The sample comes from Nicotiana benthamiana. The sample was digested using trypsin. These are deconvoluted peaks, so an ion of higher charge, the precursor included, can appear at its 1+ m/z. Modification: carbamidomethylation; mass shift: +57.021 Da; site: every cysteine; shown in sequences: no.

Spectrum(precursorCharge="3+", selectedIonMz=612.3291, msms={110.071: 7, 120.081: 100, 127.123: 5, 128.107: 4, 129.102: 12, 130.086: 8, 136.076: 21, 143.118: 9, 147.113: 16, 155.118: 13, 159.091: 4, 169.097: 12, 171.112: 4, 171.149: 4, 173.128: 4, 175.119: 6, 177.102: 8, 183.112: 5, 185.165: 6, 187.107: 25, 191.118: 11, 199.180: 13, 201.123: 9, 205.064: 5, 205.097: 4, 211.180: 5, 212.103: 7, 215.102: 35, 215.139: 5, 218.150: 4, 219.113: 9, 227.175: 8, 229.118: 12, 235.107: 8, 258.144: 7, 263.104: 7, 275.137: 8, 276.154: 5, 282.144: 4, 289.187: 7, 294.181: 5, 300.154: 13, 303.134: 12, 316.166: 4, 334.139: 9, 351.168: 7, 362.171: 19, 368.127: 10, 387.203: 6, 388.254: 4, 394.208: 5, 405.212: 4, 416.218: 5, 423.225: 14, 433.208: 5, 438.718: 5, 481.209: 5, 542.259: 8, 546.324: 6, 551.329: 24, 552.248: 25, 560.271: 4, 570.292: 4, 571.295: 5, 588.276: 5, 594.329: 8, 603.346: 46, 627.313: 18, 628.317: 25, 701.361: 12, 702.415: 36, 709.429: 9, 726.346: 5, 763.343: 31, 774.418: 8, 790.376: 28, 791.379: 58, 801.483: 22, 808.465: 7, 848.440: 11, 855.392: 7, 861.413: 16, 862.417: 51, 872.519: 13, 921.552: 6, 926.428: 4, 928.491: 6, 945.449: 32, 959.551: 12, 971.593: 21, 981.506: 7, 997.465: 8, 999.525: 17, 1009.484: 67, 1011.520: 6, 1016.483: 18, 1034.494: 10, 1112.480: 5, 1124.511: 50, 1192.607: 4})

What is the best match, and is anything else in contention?
M(+15.99)GYIAPNLSAVVGSAVAAK, probability 0.99

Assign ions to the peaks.
y(1) +K (147.113); y(2) +A (218.150); y(3) +A (289.187); y(4) +V (388.254); y(6) +SA (546.324); y(7) +G (603.346); y(8) +V (702.415); y(9) +V (801.483); y(10) +A (872.519); y(11) +S (959.551); b(2) +M(+15.99)G (205.064); b(3) +Y (368.127); b(4) +I (481.209); b(5) +A (552.248); b(7) +PN (763.343); b(10) +LSA (1034.494); y(1)-18 (129.102); y(1)-17 (130.086); y(2)-17 (201.123); b(9)-18 (945.449); b(10)-18 (1016.483); internal SAV (258.144); internal GYIA (405.212); imm. Y (136.076)

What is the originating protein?
U4/U6 small nuclear ribonucleoprotein Prp31 isoform X2 (LOC104233749, A0A1U7X737, Nicotiana sylvestris), residues 212 to 230 (not unique: other genes encoding it, 2).